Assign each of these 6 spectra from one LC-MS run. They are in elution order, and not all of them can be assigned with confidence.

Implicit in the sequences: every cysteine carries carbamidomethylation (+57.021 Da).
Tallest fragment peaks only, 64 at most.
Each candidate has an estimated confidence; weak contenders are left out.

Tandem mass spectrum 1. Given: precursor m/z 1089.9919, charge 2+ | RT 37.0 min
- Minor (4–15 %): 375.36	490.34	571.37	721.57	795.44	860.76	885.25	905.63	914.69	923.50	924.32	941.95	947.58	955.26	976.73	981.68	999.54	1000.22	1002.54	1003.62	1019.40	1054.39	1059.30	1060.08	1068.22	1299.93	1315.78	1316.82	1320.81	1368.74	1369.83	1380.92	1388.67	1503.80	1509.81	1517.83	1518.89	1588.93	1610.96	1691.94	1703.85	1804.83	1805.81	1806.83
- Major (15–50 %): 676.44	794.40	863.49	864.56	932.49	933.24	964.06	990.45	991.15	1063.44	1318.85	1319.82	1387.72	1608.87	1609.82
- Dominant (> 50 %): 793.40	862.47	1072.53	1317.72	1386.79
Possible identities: unassigned
Precursor neutral mass: 2177.969 Da

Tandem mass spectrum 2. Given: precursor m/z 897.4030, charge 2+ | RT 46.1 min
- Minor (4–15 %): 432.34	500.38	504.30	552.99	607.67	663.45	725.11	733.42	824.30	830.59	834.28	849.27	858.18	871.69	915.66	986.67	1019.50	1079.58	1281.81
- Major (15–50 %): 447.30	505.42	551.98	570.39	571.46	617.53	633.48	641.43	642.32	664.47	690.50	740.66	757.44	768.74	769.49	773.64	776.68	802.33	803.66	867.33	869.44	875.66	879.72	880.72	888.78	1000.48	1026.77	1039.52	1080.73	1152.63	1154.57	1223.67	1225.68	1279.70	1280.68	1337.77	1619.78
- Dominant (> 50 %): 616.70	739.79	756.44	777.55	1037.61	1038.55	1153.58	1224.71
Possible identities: unidentified
Precursor neutral mass: 1792.791 Da

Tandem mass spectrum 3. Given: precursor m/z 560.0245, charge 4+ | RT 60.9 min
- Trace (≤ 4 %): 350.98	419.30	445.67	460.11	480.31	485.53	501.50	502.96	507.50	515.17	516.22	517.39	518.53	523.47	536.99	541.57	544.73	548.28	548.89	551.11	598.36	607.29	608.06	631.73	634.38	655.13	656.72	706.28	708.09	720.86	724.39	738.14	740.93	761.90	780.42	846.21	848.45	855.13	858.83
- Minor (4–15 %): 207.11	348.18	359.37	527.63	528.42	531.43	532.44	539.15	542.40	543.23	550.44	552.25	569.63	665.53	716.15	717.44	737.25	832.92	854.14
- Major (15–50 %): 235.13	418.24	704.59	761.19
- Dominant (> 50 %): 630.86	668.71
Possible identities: {"SFLPKPPQEMDVIWLNER with a calcium ion in place of two protons (+37.947 Da) (unlocalised)": 0.90}
Precursor neutral mass: 2236.069 Da
Peak identities: y15+++ at 630.86, y16+++ at 668.71, b12++ at 704.59, b13++ at 761.19, b2 at 235.13, y3 at 418.24, a2 at 207.11, y5 at 717.44, y13++ at 832.92, y4 at 531.43, b3 at 348.18, y9++ at 607.29, y3 M+1 at 419.30

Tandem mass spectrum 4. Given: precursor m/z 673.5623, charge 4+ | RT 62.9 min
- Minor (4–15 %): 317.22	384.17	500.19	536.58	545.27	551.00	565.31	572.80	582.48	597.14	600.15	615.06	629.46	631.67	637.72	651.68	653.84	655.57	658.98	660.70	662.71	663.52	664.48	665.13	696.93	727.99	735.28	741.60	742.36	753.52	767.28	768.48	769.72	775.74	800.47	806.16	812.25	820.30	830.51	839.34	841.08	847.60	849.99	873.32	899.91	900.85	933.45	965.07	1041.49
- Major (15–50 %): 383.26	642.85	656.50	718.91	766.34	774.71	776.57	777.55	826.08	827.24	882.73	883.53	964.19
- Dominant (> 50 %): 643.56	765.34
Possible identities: unidentified
Precursor neutral mass: 2690.220 Da

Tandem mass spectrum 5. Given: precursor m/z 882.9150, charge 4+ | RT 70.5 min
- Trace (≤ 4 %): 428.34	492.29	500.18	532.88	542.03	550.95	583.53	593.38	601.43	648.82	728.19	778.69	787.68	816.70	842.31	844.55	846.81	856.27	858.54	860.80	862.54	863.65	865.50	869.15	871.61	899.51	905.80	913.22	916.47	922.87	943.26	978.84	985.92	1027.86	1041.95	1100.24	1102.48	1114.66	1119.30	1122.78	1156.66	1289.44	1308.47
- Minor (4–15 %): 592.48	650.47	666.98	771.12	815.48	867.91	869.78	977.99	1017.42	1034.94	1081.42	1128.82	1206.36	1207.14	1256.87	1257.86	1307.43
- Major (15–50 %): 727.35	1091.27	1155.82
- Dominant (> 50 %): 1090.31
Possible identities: {"HSGLDASFTTTTMPQEVAVAVCDQQIQFPAIK with a calcium ion in place of two protons (+37.947 Da); the site is not settled": 0.40}
Precursor neutral mass: 3527.631 Da
Peak identities: y19++ at 1090.31, y20++ at 1155.82, y21++ at 1206.36, y23++ at 1307.43, y22++ at 1256.87, b10 at 1017.42, b8 at 815.48, b9 at 916.47, y4 at 428.34

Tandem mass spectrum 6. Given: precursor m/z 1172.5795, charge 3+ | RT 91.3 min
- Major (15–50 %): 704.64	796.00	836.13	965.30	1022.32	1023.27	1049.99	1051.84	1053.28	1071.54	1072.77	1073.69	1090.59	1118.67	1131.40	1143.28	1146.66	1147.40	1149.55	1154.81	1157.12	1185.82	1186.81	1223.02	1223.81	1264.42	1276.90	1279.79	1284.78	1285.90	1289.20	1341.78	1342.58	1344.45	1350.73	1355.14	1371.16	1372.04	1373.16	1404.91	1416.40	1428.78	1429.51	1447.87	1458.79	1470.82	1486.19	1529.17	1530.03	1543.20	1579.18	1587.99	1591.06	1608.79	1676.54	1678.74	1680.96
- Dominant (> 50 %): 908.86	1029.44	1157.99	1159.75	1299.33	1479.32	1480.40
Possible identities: {"LGECVTNFTDTAYIAHLESSVINEFHLALTK + a sodium ion in place of a proton (+21.982 Da) (site open)": 0.90}
Precursor neutral mass: 3514.717 Da
Peak identities: b10 at 1159.75, b16++ at 908.86, y26++ at 1479.32, y9 at 1072.77, y14 at 1587.99, b29+++ at 1090.59, y25++ at 1428.78, y13 at 1458.79, y9 M+1 at 1073.69, b17++ at 965.30, b15 at 1678.74, b26++ at 1486.19, y11 at 1284.78, y11 M+1 at 1285.90, b24++ at 1344.45, b27++ at 1543.20, y10 at 1185.82, b23++ at 1279.79, y10 M+1 at 1186.81, y27++ at 1529.17, b30-H2O++ at 1676.54, b22++ at 1223.02, y28++ at 1608.79

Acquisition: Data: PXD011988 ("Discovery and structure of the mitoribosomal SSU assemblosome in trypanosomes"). Organism: Trypanosoma brucei brucei TREU927. Sample conditions: strain: TREU927; material: affinity-purified mitoribosomal small subunit assembly intermediate. Proteolysis: trypsin. Acquired on LTQ Orbitrap Elite. The fragment scans are low resolution (about ±0.5 m/z).